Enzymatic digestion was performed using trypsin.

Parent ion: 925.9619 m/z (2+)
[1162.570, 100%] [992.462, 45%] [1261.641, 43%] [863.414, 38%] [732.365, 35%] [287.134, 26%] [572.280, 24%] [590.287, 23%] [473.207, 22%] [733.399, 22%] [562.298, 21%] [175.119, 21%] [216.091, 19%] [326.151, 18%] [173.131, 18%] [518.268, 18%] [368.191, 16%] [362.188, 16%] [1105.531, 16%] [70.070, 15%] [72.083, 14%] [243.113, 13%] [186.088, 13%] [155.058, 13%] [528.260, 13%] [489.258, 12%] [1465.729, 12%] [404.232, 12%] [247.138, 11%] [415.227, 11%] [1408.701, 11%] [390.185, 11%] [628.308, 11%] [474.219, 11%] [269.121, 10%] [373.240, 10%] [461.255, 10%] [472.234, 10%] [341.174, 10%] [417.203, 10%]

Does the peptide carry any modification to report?
None to report.

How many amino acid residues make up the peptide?
It has 18 residues.

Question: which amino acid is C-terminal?
Arginine, written R.

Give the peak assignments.
175.12 = y1; 489.26 = y3; 732.37 = y6; 863.41 = y7; 992.46 = y8; 1105.53 = y9; 1162.57 = y10; 1261.64 = y11; 1408.70 = y12; 1465.73 = y13; 590.29 = b7; 472.23 = y3-NH3; 368.19 = b5-H2O; 572.28 = b7-H2O; 173.13 = a2; 562.30 = a7; 186.09 = GGA internal; 243.11 = GGAG internal; 287.13 = TGGA internal; 72.08 = immonium V

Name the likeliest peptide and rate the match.
VTGGAGFVGLEMGSVWQR
P(correct): 0.99
Also possible: none in contention